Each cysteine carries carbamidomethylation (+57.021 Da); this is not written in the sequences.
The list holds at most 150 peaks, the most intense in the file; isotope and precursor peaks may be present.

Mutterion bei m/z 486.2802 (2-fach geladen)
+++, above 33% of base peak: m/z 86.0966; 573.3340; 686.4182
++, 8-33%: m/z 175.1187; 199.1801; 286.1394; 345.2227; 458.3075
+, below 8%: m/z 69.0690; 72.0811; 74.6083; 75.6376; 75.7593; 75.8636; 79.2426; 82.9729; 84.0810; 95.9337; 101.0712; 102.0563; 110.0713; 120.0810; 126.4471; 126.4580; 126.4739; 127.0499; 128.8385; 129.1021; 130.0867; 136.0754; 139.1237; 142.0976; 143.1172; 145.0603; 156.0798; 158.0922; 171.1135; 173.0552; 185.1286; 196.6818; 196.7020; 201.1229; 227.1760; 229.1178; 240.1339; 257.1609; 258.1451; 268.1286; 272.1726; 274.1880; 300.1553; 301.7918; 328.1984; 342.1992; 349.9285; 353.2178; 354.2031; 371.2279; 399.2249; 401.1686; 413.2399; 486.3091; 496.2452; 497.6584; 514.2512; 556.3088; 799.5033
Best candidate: GDIIDIAVR (confidence 99%)
Calculated monoisotopic mass: 970.5447 Da
Precursor mass error: +1.1 ppm
Share of listed intensity explained: 89%
Bonds covered: 7 of 8
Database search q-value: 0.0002
Protein: Uncharacterized protein (SMACR_01567, A0A8S9A1I9)
Neutral mass: 970.546 Da
Labelled peaks: immonium V = 72.0811, immonium L/I = 86.0966, int. AV-CO = 143.1172, a2 = 145.0603, y1-NH3 = 158.0922, int. AV = 171.1135, b2 = 173.0552, y1 = 175.1187, int. IA = 185.1286, int. II-CO = 199.1801, int. DI-CO = 201.1229, int. II = 227.1760, int. DI = 229.1178, y2-NH3 = 257.1609, a3 = 258.1451, b3-H2O = 268.1286, y2 = 274.1880, b3 = 286.1394, int. DIA = 300.1553, y3-NH3 = 328.1984, int. DII = 342.1992, y3 = 345.2227, a4 = 371.2279, b4 = 399.2249, int. IDIA = 413.2399, y4 = 458.3075, b5 = 514.2512, y5-NH3 = 556.3088, y5 = 573.3340, y6 = 686.4182, y7 = 799.5033

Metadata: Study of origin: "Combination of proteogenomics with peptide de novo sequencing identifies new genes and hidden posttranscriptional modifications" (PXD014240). This one is from Sordaria macrospora. Proteogenomics study refining the genome annotation of the model fungus Sordaria macrospora by combining database searches, six-frame translation and de novo peptide sequencing. Wild-type mycelium was grown in different media (BMM, CM, SWG) and for different times (2 to 7 days) to cover developmental and physiological states, including detection of A-to-I RNA editing events. Experimental condition: strain: R19027 (wild type); genotype: wild type; genome: PRJNA391581; material: mycelium; time: 7 days; medium: BMM liquid medium; method: trypsin digestion, pH 8. Proteins were digested with trypsin.